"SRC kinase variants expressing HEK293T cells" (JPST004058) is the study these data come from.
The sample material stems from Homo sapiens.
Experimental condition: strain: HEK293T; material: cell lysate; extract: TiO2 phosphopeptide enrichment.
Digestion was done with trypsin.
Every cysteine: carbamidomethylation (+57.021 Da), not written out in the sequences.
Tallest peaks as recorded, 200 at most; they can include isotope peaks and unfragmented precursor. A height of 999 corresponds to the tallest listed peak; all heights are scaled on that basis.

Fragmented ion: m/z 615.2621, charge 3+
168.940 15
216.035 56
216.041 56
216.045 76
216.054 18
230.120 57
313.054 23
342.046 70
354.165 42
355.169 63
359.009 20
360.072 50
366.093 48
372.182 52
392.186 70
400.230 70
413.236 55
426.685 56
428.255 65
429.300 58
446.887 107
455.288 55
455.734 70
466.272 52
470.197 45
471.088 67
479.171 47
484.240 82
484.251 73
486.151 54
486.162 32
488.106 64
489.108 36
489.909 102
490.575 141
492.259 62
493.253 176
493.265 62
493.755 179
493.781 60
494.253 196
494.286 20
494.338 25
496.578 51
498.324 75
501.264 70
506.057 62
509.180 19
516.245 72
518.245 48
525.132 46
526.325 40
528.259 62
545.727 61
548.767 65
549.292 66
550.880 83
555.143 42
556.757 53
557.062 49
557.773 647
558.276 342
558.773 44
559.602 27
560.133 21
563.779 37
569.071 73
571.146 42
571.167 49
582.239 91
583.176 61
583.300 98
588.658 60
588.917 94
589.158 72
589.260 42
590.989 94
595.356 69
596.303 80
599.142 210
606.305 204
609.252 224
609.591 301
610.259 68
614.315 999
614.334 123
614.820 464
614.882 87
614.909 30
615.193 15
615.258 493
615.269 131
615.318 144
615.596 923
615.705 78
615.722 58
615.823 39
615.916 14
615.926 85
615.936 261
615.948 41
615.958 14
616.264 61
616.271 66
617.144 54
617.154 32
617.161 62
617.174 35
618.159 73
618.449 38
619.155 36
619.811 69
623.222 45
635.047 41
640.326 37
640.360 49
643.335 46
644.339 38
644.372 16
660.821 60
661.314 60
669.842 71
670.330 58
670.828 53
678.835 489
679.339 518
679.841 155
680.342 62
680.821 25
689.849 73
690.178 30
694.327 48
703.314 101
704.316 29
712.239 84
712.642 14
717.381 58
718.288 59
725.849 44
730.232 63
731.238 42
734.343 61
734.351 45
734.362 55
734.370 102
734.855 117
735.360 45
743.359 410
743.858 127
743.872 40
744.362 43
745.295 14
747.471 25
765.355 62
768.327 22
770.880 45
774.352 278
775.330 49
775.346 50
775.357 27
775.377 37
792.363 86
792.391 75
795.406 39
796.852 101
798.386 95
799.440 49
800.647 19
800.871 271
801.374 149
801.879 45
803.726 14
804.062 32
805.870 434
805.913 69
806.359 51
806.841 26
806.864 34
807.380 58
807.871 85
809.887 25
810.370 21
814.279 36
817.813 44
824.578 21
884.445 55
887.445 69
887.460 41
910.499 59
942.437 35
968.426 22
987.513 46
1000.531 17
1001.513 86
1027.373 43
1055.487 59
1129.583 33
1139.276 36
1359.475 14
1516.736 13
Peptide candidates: {"Y(ph)DEELEGERPHSFR": "99%"}
Share of listed intensity explained: 41%
Backbone bonds with an ion: 9 of 13
Precursor neutral mass: 1842.764 Da
Order not shown by the fragments: G7-E8, P10-H11, S12-R14
Labelled peaks: [(216.041, "a1"), (392.186, "y3-NH3"), (455.734, "y7-H2O²⁺"), (484.251, "y8-H2O²⁺"), (488.106, "b3"), (489.108, "b3 iso1"), (493.253, "y8²⁺"), (493.755, "y8²⁺ iso1"), (494.253, "y8²⁺ iso2"), (528.259, "y4-H2O"), (548.767, "y9-H2O²⁺"), (557.773, "y9²⁺"), (558.276, "y9²⁺ iso1"), (558.773, "y9²⁺ iso2"), (589.158, "a4"), (599.142, "b4-H2O"), (609.252, "parent-H2O³⁺"), (609.591, "parent-NH3³⁺"), (615.258, "parent³⁺"), (615.596, "parent³⁺ iso1"), (617.144, "b4"), (643.335, "y5"), (644.339, "y5 iso1"), (669.842, "y11-H2O²⁺"), (670.330, "y11-NH3²⁺"), (670.828, "y11-NH3²⁺ iso1"), (678.835, "y11²⁺"), (679.339, "y11²⁺ iso1"), (679.841, "y11²⁺ iso2"), (680.342, "y11²⁺ iso3"), (718.288, "b11²⁺"), (730.232, "b5"), (731.238, "b5 iso1"), (734.343, "y12-H2O²⁺"), (734.855, "y12-NH3²⁺"), (735.360, "y12-NH3²⁺ iso1"), (743.359, "y12²⁺"), (743.858, "y12²⁺ iso1"), (744.362, "y12²⁺ iso2"), (792.363, "y13-NH3²⁺"), (799.440, "y6"), (800.871, "y13²⁺"), (801.374, "y13²⁺ iso1"), (801.879, "y13²⁺ iso2")]
Another precursor seems to contribute: VEIIANDQGNR [z=2] - b4 455.288, b5 526.325, y6 703.314, y7 774.352